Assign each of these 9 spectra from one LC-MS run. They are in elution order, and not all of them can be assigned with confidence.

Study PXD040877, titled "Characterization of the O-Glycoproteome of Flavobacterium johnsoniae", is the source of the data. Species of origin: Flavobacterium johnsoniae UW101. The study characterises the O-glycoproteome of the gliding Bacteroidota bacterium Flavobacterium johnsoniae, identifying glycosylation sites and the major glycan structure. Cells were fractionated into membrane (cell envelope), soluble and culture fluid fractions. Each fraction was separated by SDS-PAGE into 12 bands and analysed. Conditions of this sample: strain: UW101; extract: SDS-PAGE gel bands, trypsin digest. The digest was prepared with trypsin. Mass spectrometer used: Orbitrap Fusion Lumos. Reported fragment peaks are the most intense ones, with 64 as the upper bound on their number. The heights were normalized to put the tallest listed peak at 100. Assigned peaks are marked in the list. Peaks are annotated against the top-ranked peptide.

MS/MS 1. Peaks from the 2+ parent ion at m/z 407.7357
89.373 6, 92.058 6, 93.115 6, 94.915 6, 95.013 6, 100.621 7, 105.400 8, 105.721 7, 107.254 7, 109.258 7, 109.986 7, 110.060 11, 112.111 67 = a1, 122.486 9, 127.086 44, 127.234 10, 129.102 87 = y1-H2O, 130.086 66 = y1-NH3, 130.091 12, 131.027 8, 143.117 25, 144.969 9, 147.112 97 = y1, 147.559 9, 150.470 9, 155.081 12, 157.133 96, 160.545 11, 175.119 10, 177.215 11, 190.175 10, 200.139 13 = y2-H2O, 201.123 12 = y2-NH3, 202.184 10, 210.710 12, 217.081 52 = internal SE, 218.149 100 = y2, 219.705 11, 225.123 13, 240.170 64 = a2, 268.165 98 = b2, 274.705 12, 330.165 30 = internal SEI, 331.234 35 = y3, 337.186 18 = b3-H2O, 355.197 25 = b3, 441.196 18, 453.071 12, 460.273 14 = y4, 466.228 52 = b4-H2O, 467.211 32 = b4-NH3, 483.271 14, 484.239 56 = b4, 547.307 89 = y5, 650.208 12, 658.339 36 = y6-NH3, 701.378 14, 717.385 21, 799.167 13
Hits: {"[Delta:H(2)C(2)]-IQSEIAK": "90%"}

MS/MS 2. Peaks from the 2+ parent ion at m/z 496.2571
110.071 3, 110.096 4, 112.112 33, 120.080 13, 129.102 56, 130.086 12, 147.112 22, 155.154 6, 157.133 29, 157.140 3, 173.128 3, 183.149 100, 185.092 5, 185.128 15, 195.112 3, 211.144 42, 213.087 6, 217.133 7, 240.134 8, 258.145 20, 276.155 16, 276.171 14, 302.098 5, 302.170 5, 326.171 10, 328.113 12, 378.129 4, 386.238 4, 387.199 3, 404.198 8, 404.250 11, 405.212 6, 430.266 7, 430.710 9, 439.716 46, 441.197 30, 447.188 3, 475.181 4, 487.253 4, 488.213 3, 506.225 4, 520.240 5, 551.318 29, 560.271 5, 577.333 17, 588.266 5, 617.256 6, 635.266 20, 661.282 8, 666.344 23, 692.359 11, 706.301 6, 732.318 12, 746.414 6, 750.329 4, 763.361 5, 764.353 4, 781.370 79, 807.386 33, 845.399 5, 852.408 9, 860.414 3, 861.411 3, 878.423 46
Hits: unknown

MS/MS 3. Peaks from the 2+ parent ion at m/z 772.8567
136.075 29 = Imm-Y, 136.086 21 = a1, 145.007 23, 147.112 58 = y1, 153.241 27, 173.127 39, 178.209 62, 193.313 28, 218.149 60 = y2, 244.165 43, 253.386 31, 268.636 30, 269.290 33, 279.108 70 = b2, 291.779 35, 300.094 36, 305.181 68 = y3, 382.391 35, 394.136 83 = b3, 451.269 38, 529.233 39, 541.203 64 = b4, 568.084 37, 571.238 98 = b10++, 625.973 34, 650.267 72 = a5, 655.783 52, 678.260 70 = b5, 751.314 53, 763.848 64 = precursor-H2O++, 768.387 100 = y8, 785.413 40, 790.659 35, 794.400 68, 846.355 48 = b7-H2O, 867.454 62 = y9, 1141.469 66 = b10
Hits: {"[Delta:H(2)C(2)]-HDDFHVSGYGVSAK": "90%"}

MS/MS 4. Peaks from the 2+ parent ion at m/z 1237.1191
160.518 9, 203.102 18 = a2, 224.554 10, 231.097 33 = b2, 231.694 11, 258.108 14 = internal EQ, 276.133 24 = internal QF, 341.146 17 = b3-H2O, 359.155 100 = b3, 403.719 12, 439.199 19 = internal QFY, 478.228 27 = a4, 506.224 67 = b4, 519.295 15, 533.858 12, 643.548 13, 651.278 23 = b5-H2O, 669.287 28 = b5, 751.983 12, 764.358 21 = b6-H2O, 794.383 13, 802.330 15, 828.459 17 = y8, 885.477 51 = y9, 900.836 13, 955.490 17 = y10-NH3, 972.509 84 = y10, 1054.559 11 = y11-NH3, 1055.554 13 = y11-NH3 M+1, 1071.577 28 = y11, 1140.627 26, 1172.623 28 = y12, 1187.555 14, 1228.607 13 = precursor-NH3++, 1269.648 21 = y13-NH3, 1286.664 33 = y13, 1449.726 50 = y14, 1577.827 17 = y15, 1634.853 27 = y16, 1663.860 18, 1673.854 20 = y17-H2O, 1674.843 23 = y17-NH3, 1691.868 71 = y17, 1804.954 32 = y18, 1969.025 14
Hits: {"TEQFYLGGKYNTVSGKLSNAD[Dehydrated]AK": "45%", "TEQFYLGGKYNTVSGKLS[Dehydrated]NADAK": "35%"}

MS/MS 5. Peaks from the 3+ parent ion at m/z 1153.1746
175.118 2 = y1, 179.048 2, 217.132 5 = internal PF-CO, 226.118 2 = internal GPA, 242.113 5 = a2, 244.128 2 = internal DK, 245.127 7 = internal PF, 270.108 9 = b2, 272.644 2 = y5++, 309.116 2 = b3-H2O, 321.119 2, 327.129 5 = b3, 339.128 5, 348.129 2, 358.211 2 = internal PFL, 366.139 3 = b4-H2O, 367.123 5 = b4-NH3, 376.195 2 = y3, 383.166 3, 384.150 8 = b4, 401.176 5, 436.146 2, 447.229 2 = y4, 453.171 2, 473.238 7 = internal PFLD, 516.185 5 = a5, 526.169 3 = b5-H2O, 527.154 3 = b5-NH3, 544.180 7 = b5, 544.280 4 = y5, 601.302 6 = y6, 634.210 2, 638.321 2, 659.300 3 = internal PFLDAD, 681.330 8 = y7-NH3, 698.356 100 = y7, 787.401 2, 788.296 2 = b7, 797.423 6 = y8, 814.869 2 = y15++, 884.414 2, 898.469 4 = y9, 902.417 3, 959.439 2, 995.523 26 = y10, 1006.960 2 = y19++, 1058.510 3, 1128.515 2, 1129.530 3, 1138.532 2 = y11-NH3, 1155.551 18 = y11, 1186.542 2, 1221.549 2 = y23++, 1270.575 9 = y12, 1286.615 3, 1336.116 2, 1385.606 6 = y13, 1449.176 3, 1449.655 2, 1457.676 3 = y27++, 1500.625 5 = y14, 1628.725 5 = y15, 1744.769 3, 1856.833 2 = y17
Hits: {"[Delta:H(2)C(2)]-ENGGC[Carbamidomethyl]PFLDADKDGVLDKDDDC[Carbamidomethyl]PTVPGPASNR": "85%"}

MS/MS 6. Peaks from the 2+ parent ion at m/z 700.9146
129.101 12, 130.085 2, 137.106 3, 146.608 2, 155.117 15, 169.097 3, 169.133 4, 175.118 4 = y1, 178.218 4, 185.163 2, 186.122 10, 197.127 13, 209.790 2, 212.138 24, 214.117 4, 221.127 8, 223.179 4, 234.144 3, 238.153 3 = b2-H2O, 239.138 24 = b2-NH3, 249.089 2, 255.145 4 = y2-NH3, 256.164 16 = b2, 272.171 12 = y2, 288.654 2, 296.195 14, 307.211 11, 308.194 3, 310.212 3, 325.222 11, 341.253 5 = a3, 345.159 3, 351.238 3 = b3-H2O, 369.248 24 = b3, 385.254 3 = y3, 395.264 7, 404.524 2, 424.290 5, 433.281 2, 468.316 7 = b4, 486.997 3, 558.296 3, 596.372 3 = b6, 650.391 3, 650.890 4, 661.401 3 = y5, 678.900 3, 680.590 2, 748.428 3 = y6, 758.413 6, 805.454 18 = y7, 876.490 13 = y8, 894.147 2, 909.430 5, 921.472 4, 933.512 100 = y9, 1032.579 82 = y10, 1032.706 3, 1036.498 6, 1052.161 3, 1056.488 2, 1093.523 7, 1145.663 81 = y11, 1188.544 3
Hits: {"[Delta:H(2)C(2)]-TKLVGAGSYLLPR": "40%"}

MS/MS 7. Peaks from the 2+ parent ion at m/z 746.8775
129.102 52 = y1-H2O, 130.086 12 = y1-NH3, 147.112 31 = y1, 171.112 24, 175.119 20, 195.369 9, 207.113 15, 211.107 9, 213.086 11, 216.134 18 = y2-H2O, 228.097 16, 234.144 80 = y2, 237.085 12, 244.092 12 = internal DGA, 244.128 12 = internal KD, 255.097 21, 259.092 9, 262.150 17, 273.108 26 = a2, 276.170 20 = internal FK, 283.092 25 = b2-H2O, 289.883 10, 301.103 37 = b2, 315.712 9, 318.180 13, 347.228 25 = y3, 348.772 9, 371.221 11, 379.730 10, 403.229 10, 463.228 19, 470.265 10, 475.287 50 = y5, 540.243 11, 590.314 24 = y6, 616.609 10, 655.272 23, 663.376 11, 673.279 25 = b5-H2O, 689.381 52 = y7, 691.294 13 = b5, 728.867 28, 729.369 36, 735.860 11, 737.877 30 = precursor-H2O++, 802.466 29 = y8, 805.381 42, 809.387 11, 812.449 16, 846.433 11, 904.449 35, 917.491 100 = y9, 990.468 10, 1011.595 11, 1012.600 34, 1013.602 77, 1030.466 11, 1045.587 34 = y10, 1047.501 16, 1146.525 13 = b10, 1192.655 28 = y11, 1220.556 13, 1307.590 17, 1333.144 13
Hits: {"[Acetyl]-EEFKDIVDGALSK": "85%"}

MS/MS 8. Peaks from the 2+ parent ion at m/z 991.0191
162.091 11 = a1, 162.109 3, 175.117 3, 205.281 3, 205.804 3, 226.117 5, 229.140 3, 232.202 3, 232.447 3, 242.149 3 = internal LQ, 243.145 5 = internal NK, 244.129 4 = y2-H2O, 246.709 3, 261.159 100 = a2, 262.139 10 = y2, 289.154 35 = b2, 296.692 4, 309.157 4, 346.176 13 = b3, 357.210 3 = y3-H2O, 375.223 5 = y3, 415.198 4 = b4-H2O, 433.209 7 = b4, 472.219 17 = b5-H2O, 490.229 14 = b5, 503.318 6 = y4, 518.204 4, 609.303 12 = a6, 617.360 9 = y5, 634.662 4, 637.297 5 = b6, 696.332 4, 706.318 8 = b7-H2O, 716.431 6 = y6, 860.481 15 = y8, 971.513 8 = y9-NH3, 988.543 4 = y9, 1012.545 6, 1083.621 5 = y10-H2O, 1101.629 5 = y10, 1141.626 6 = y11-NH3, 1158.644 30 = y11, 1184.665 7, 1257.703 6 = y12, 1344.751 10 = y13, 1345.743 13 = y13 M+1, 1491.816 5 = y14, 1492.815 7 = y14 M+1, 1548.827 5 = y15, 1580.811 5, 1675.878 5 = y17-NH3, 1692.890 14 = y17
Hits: {"[Delta:H(2)C(2)]-YVGSGFSVGLQGSVNKIDK": "85%"}

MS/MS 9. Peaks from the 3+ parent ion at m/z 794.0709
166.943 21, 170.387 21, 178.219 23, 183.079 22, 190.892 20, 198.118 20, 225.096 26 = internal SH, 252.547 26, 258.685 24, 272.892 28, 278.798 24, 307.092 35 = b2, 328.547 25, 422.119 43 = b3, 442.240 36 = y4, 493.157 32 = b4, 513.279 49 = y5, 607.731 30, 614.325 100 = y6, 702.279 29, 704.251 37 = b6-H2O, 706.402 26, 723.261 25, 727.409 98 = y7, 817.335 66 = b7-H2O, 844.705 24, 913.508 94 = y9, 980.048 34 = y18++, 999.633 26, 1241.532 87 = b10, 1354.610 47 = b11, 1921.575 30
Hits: {"[Formyl]-YDDAQTIYKDLLSVLTAASHK": "90%"}